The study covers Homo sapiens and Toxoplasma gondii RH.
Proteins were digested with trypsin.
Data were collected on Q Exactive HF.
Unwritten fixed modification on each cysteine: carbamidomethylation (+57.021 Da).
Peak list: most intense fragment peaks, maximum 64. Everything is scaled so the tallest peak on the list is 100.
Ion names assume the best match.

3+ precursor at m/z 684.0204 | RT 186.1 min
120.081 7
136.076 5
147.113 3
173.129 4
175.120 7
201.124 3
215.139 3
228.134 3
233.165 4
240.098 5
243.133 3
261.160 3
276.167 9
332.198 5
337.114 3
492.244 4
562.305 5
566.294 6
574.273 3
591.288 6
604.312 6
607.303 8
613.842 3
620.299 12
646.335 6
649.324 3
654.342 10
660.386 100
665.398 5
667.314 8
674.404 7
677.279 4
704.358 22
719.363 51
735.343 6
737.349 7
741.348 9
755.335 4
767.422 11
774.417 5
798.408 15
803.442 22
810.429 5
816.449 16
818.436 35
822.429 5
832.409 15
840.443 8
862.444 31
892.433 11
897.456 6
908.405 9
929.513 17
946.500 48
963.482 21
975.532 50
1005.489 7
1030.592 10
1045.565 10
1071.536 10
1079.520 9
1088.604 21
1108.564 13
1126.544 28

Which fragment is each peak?
m/z 175.120: y_1+ +R
m/z 276.167: y_2+ +T
m/z 492.244: y_4+ +TD
m/z 620.299: y_5+ +Q
m/z 719.363: y_6+ +V
m/z 818.436: y_7+ +V
m/z 946.500: y_8+ +Q
m/z 1045.565: y_9+ +V
m/z 261.160: b_2+ +LF
m/z 332.198: b_3+ +A
m/z 1005.489: b_10+
m/z 233.165: a_2+
m/z 120.081: immonium F

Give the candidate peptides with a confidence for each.
LFAVSDDSGLVQVVQTDTR (near certain, 99%)

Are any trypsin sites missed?
Zero.

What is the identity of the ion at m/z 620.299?
m/z 620.299 is assigned as y_5+, that is, the last 5 residues (QTDTR), charge 1+.

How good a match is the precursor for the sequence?
Expected m/z 684.0199; deviation +0.7 ppm.